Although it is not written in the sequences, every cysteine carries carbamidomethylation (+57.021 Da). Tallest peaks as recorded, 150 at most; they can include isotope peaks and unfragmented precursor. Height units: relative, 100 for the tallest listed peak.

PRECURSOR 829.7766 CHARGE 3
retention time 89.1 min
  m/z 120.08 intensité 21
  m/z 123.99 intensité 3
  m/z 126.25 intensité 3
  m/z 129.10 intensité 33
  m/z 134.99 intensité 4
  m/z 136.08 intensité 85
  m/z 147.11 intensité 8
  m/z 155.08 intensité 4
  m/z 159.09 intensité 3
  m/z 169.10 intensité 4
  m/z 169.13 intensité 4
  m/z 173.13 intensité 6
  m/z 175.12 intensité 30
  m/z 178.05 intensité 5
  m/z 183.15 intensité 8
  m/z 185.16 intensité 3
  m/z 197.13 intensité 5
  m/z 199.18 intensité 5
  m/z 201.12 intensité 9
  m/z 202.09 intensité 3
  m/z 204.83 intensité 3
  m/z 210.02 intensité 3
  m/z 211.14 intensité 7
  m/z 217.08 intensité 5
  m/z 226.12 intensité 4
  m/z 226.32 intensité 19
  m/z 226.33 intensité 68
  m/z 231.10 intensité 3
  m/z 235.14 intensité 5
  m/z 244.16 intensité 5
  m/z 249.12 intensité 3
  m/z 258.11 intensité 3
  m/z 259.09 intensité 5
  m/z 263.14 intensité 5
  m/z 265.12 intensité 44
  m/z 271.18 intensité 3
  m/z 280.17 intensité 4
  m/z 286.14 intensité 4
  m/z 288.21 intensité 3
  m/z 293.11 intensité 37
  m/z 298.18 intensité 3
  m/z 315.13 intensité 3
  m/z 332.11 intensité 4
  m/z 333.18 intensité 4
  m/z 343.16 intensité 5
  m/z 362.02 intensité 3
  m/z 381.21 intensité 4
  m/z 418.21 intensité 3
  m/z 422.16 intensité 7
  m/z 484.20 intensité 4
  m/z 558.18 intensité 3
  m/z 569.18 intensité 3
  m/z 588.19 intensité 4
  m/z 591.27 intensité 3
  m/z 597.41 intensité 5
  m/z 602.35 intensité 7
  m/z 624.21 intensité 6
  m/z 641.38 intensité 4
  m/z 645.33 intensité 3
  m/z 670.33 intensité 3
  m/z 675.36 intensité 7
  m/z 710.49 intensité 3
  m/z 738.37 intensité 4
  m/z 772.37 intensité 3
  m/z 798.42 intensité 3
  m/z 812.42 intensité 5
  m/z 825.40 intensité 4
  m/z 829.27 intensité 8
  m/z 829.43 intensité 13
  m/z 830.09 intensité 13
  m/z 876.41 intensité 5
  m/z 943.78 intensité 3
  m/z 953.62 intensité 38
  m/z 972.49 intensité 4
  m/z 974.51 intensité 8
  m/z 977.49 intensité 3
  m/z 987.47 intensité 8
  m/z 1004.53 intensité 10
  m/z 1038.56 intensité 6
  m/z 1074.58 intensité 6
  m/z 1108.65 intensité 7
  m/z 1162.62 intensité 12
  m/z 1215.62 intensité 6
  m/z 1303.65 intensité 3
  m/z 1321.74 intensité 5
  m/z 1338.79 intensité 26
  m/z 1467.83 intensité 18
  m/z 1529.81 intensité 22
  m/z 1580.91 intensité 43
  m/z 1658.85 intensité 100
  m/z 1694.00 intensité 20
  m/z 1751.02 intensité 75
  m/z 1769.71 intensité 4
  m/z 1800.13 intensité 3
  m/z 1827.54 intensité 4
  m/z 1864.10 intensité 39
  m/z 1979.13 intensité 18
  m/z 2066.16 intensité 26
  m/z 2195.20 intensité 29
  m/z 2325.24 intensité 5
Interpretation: YEESDLGLLEGGVGDSRLPLVLR
Conf.: 99%
Modified residues: none; Molecular formula: C109H179N29O37; Precursor mass error: +2.5 ppm; Backbone bonds with an ion: 16 of 22; Source protein: Actin-histidine N-methyltransferase (Setd3, G3V6U9); Measured neutral mass: 2486.308 Da; Residues the ladder does not order: G12-D15, S16-R17, P19-V21
Identified fragments: imm(Y) 136.08, y1 175.12, LP-CO internal 183.15, LP internal 211.14, ES internal 217.08, EE-CO internal 231.10, EE internal 259.09, a2 265.12, y2-NH3 271.18, DLG internal 286.14, y2 288.21, b2 293.11, ESD internal 332.11, EGGV internal 343.16, b3 422.16, y5 597.41, b5 624.21, y12^2+ 641.38, y6 710.49, y8 953.62, y10-NH3 1108.65, y22^2+ 1162.62, y13 1338.79, y14 1467.83, y15 1580.91, y16 1694.00, y17 1751.02, y18 1864.10, y19 1979.13, y20 2066.16, y21 2195.20

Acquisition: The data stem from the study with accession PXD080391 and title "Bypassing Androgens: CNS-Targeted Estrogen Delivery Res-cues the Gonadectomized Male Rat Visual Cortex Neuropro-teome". Sample source (organism): Rattus norvegicus. Conditions of this sample: strain: Brown Norway; material: visual cortex. The proteins underwent trypsin digestion. Measurements were performed with Orbitrap Exploris 480 as the instrument.